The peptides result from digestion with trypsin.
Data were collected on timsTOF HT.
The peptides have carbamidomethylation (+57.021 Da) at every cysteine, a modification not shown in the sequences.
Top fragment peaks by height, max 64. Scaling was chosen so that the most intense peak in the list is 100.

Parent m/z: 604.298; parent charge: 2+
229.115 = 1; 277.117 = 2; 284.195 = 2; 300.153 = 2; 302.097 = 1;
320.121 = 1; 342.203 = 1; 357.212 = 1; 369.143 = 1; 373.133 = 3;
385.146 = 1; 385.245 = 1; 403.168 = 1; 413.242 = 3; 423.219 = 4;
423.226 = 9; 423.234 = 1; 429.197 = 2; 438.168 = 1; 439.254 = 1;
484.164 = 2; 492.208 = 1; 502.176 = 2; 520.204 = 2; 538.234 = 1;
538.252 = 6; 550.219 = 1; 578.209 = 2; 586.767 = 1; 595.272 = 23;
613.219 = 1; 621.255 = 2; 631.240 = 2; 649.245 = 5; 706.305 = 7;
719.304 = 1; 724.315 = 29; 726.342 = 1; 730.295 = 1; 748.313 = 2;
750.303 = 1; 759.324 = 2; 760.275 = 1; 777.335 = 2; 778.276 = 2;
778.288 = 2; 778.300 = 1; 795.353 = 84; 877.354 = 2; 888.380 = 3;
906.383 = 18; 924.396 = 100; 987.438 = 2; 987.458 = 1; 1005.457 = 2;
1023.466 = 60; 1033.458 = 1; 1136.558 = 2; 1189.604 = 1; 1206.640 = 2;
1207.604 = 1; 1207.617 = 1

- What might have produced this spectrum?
  ALVEAEGDFEK (prob. 0.99)

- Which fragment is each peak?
  924.396 (y8) | 795.353 (y7) | 1023.466 (y9) | 724.315 (y6) | 595.272 (y5) | 906.383 (y8-H2O) | 423.226 (y3) | 706.305 (y6-H2O) | 538.252 (y4) | 373.133 (int(AEGD)) | 413.242 (b4) | 777.335 (y7-H2O) | 1005.457 (y9-H2O) | 284.195 (b3) | 429.197 (int(VEAE)) | 1136.558 (y10) | 277.117 (int(FE)) | 302.097 (int(EGD)) | 342.203 (int(LVE)) | 385.245 (a4)

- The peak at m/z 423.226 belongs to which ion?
  At m/z 423.226 the ion is y3, which denotes the last 3 residues (FEK), charge 1+.

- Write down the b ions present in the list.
  b3 and b4.